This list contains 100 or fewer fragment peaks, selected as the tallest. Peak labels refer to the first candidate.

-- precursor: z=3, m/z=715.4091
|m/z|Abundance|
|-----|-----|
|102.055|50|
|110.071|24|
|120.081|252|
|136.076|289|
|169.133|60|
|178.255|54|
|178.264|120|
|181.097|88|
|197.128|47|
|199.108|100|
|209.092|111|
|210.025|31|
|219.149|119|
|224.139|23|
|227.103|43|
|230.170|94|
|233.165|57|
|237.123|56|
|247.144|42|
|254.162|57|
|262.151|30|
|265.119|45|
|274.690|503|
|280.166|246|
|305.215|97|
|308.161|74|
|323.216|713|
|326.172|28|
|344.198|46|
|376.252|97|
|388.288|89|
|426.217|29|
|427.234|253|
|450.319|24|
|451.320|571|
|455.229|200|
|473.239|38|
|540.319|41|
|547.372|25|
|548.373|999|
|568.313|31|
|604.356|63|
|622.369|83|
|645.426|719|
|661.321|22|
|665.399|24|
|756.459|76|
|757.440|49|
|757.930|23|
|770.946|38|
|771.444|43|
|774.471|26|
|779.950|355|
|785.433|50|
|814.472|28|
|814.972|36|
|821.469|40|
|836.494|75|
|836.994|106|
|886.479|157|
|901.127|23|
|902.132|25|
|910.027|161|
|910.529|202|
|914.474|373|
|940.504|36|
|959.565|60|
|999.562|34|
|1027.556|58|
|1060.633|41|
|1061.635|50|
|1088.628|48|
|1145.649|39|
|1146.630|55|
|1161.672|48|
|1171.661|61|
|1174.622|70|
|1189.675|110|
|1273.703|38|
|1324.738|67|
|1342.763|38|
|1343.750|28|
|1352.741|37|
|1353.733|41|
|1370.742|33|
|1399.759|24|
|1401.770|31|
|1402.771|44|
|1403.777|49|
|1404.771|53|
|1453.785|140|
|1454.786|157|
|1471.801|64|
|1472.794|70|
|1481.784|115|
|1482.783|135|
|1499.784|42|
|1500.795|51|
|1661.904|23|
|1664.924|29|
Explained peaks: 451.320: y1 +K[TMTpro]; 548.373: y2 +P; 274.690: y2 2+; 645.426: y3 +P; 323.216: y3 2+; 774.471: y4 +E; 779.950: y11 2+; 836.494: y12 2+ +I; 910.027: y13 2+ +F; 959.565: y14 2+ +V; 227.103: b2 +EP; 326.172: b3 +V; 473.239: b4 +F; 1370.742: b12; 1499.784: b13 +E; 756.459: y4-H2O; 757.440: y4-NH3; 770.946: y11-H2O 2+; 771.444: y11-NH3 2+; 209.092: b2-H2O; 308.161: b3-H2O; 455.229: b4-H2O; 568.313: b5-H2O; 821.469: b7-H2O; 1088.628: b10-H2O; 1189.675: b11-H2O; 1352.741: b12-H2O; 1353.733: b12-NH3; 1481.784: b13-H2O; 102.055: a1; 199.108: a2; 1471.801: a13; 169.133: PV-CO internal; 197.128: PV internal; 219.149: VF-CO internal; 237.123: TY-CO internal; 247.144: VF internal; 254.162: PR internal; 265.119: TY internal; 344.198: PVF internal; 622.369: PRPGIT internal; 661.321: PGITYE internal; 120.081: F immonium; 136.076: Y immonium; 305.215: intact tag; 836.994: y12 2+ 13C; 910.529: y13 2+ 13C; 1472.794: a13 13C; 1482.783: b13-H2O 13C; 1500.795: b13 13C
Candidates, best first:
1) EPVFIPRPGITYEPPK[TMTpro] - almost certain, 99%
Precursor error: +2.4 ppm; Explained intensity: 69%; Protein: Myosin-binding protein C, cardiac-type (Mybpc3, O70468); Position in protein: 1152-1167; Protein's organism: Mus musculus; Precursor neutral mass: 2143.205 Da; Residues the ladder does not order: E1-P2, P6-Y12

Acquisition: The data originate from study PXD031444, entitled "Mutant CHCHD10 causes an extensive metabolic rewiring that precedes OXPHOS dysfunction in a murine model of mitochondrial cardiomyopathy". The sample was prepared from Mus musculus. Sample conditions: material: heart. The protease here was trypsin. The fragmentation method was HCD, and the measurements were made on Orbitrap Fusion Lumos.